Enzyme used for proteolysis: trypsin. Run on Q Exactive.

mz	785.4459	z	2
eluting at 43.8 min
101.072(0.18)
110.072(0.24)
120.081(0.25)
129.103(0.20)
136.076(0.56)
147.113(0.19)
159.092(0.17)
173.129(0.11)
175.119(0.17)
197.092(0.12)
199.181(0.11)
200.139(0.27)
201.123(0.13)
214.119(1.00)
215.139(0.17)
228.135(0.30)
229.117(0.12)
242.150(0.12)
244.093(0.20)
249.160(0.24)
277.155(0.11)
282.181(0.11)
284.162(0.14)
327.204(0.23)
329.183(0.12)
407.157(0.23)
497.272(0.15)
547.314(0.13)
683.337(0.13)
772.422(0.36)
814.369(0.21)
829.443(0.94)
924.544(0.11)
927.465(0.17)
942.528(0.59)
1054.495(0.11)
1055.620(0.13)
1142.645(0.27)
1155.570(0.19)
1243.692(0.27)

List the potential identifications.
VNITSILGPQTADLK, 99%

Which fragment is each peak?
147.113,y1
547.314,y5
772.422,y7
829.443,y8
942.528,y9
1055.620,y10
1142.645,y11
1243.692,y12
214.119,b2
327.204,b3
129.103,y1-18
197.092,b2-17
497.272,b5-18
173.129,internal SI-28
200.139,internal NI-28
201.123,internal SI
215.139,internal IT
228.135,internal NI
229.117,internal DL
329.183,internal NIT
101.072,immonium Q

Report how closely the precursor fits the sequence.
The expected m/z is 785.4460, making the error -0.1 ppm.

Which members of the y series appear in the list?
y1, y5, y7, y8, y9, y10, y11 and y12.